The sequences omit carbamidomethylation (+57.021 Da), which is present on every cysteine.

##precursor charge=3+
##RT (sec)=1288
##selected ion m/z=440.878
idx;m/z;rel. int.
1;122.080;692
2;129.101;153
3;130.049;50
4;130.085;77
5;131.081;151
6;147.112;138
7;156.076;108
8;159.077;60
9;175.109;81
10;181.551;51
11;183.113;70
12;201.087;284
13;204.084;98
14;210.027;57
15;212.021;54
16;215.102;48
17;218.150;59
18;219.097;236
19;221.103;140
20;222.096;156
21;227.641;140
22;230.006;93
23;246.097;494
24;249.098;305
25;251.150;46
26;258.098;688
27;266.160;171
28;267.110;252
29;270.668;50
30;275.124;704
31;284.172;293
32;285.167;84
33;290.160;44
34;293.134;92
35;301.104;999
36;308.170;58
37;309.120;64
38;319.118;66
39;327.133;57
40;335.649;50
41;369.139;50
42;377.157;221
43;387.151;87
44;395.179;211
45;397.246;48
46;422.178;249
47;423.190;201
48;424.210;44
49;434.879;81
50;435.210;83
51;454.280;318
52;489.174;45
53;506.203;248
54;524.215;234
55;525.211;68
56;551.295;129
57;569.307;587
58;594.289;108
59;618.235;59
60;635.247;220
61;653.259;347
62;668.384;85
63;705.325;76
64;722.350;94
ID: EHQEEVDGLHK
Conf.: 99%
Could also be: nothing close
Calculated mass: 1319.6106 Da | Cleavages seen: 7 of 10 | Observed mass: 1319.612 Da | Residues the ladder does not order: E1-H2, Q3-E4, G8-L9
Peak identities:
129.101 y1-H2O
130.085 y1-NH3
147.112 y1
227.641 y4 2+
249.098 b2-H2O
266.160 y2-H2O
267.110 b2
284.172 y2
327.133 b5 2+
369.139 internal-QEE-H2O
377.157 b3-H2O
387.151 internal-QEE
434.879 precursor-H2O 3+
435.210 precursor-NH3 3+
454.280 y4
506.203 b4-H2O
524.215 b4
551.295 y5-H2O
569.307 y5
635.247 b5-H2O
653.259 b5
668.384 y6

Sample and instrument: Source species: Homo sapiens. Digestion: trypsin. Mass spectrometer Orbitrap Eclipse, fragmentation HCD.